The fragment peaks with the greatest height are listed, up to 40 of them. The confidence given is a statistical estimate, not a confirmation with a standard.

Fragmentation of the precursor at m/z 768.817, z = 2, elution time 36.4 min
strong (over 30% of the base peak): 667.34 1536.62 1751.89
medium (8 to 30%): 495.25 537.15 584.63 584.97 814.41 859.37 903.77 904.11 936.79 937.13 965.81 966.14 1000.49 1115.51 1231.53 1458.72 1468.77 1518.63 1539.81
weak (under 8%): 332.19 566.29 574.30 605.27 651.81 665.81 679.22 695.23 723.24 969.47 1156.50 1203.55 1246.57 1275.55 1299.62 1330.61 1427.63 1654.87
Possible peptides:
1. C[+57.0215]TC[+57.0215]DWFTAYQGK - confident
Molecular formula: C67H93N17O21S2
Theoretical neutral mass: 1535.6173 Da
Intensity explained: 26%
Bond coverage: 8 of 11
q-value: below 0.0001
Residues the ladder does not order: C1-T2, Q10-K12
Peaks accounted for: 332.19 y3, 495.25 y4, 566.29 y5, 667.34 y6, 814.41 y7, 1000.49 y8, 1115.51 y9, 1275.55 y10, 537.15 b4, 1536.62 p

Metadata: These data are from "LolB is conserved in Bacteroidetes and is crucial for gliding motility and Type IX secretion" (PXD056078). The sample is from Flavobacterium johnsoniae. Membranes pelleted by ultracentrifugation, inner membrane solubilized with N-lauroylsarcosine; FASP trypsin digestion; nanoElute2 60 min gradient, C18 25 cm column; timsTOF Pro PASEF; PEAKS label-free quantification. Proteins were proteolysed with trypsin. Instrument | timsTOF Pro.